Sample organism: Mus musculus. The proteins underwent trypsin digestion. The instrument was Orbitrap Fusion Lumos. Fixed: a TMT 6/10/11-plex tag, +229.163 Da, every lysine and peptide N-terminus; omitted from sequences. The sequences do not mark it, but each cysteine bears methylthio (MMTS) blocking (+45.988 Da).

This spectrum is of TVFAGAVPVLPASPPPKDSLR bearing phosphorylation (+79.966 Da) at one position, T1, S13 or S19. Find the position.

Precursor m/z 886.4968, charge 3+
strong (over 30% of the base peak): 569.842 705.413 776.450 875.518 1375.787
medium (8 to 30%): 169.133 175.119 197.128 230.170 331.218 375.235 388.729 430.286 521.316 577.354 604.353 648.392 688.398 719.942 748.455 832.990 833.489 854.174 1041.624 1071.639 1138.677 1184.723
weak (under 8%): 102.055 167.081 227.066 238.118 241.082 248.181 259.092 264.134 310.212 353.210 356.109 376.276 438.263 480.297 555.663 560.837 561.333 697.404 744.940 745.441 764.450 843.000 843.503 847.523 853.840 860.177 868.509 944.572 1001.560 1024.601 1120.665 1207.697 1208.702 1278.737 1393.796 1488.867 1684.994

The modification is assigned to S13: TVFAGAVPVLPAS[Phospho]PPPKDSLR. On the basis of y3+ at 375.235, y8++ at 569.842 and y8+ at 1138.677, the site that fits is S13, not S19. b5+ at 705.413, b6+ at 776.450 and b7+ at 875.518 will fit S13 but will not fit T1.

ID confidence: 0.99
Fragment ions:
875.518	b7+
776.450	b6+
569.842	y8++
1375.787	y11-H3PO4+
705.413	b5+
604.353	y9-H3PO4++
1138.677	y8+
688.398	y11-H3PO4++
197.128	int(VP)
230.170	cleaved tag
375.235	y3+
1071.639	b9+
169.133	int(VP-CO)
648.392	b4+
577.354	b3+
430.286	b2+
748.455	a6+
1041.624	y7+
521.316	y7++
331.218	b1+
175.119	y1+
1184.723	b10+
310.212	int(PVL)
847.523	y5+
944.572	y6+
1278.737	y10-H3PO4+
764.450	int(PPPKD)
745.441	y12-H3PO4++ iso1
1684.994	y14-H3PO4+
843.503	y14-H3PO4++ iso1
744.940	y12-H3PO4++
561.333	y8-NH3++
853.840	precursor-H3PO4+++
560.837	y8-H2O++
1208.702	y9-H3PO4+ iso1
1488.867	y12-H3PO4+
1207.697	y9-H3PO4+
843.000	y14-H3PO4++
1120.665	y8-H2O+
1024.601	y7-NH3+